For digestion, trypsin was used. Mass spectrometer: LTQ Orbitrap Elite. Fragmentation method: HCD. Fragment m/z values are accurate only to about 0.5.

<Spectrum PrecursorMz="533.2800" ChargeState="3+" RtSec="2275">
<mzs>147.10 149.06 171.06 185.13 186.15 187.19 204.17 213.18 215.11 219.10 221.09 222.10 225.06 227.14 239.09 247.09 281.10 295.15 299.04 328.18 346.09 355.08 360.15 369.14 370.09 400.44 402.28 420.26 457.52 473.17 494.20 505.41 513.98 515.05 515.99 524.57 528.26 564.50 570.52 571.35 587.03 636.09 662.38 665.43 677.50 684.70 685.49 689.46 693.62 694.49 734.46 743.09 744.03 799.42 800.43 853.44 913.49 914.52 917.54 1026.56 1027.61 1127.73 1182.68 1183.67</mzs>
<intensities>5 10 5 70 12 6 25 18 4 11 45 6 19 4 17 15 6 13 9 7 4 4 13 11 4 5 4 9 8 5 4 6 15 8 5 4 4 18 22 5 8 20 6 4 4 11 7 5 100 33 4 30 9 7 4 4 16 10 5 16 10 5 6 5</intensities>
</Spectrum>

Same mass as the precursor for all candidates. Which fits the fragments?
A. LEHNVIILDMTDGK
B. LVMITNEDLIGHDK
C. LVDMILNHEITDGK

It is C, LVDMILNHEITDGK.

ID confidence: 99%
Fragment ions: 147.10 -> y1; 185.13 -> a2; 204.17 -> y2; 213.18 -> b2; 328.18 -> b3; 402.28 -> y4-18; 420.26 -> y4; 457.52 -> y8^2; 513.98 -> y9^2; 570.52 -> y10^2; 636.09 -> y11^2; 662.38 -> y6; 693.62 -> y12^2; 743.09 -> y13^2; 913.49 -> y8; 914.52 -> y8 isotope; 1026.56 -> y9; 1027.61 -> y9 isotope